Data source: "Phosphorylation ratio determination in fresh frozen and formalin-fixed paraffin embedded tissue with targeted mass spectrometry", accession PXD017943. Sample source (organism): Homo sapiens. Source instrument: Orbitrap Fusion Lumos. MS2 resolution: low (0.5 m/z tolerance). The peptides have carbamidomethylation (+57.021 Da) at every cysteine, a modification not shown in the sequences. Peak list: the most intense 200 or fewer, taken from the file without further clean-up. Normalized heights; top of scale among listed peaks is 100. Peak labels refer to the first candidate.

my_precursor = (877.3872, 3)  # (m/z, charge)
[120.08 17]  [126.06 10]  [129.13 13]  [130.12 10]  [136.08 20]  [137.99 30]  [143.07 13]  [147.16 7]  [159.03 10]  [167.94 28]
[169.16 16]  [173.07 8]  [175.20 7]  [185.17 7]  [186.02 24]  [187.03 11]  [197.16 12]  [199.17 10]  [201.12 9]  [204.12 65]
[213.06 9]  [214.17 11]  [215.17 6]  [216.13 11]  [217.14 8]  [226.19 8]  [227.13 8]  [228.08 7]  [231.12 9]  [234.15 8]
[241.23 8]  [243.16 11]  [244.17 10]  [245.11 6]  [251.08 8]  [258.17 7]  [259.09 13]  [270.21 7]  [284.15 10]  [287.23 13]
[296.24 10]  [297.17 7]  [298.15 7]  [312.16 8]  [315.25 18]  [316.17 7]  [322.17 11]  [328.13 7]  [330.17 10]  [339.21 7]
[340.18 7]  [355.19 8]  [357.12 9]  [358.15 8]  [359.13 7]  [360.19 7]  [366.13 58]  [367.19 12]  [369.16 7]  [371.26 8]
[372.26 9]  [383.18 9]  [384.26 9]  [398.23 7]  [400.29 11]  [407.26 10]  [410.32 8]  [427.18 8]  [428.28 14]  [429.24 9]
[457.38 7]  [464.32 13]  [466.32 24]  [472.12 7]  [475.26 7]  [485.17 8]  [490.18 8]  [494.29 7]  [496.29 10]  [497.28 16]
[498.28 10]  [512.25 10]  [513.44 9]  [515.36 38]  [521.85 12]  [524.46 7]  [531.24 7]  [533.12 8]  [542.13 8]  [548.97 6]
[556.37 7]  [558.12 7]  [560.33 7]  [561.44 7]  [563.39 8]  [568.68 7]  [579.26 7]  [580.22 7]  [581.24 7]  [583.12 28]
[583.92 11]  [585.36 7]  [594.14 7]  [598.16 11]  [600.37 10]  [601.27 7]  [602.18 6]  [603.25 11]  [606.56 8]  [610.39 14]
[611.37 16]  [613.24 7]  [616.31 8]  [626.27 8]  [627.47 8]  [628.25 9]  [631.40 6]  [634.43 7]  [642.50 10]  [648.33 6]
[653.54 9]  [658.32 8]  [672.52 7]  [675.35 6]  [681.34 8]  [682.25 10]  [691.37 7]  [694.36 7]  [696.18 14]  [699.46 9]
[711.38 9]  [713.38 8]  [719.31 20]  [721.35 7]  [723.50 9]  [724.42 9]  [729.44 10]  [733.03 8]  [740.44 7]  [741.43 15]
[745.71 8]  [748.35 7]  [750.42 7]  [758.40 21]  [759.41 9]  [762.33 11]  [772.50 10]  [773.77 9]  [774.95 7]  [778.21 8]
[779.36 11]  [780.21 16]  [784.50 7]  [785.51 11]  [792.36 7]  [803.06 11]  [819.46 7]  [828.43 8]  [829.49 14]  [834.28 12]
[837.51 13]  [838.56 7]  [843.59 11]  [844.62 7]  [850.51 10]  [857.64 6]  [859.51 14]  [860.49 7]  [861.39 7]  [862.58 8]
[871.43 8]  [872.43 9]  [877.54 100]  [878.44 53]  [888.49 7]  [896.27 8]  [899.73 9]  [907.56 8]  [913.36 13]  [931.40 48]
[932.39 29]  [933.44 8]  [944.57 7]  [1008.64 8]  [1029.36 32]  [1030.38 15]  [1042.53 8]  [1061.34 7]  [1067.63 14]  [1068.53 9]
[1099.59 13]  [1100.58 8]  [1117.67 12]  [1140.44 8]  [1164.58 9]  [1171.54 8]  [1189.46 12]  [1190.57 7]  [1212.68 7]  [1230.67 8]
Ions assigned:
147.16,y1 +K
234.15,y2 +S
464.32,y4 +DD
579.26,y5 +D
1029.36,y9
159.03,b2 +TG
315.25,b4 +GV
428.28,b5 +L
515.36,b6 +S
741.43,b8 +LI
1117.67,b11 +DCT
1230.67,b12 +L
672.52,b13^2 +I
648.33,y6-98
719.31,y7-98
931.40,y9-98
466.32,y9-98^2
1189.46,y11-98
410.32,b5-18
497.28,b6-18
610.39,b7-18
723.50,b8-18
1099.59,b11-18
216.13,b3 or y2-18
1030.38,y9+i
1100.58,b11-18+i
1190.57,y11-98+i
Best candidate: TGGVLSLIDCTLIEEPDAS[+79.9663]DDDSK
Probability correct: 98%
Mods: phosphorylation on S19
Chemical formula: C105H173N26O48PS
Theoretical neutral mass: 2629.1354 Da
Mass error: +1.7 ppm
From protein: Ras-specific guanine nucleotide-releasing factor 2 (RASGRF2, O14827)
Protein's organism: Homo sapiens
Order not shown by the fragments: T1-G2, G3-V4, D9-T11, P16-S19